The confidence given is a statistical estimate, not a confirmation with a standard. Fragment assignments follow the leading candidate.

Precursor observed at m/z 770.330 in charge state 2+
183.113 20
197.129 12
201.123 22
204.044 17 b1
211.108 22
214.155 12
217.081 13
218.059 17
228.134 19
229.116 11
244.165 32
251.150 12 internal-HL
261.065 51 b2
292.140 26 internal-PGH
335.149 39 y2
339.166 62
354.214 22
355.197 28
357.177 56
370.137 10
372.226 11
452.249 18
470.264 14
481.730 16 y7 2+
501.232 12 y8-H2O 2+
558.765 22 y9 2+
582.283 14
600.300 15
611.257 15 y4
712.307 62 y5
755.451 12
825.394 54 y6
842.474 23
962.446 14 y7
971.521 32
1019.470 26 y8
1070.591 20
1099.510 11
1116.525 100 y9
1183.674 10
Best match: (+43.01)-C(+57.02)GYPGHLTFEC(+57.02)R
P(correct): 0.90
Not ruled out: none
Cleavages seen: 9 of 11
Protein: Protein SREK1IP1 (SREK1IP1, Q8N9Q2)
Species: Homo sapiens
Neutral mass: 1538.645 Da

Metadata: Proteins were digested with trypsin. Acquisition details: instrument Q Exactive, fragmentation HCD.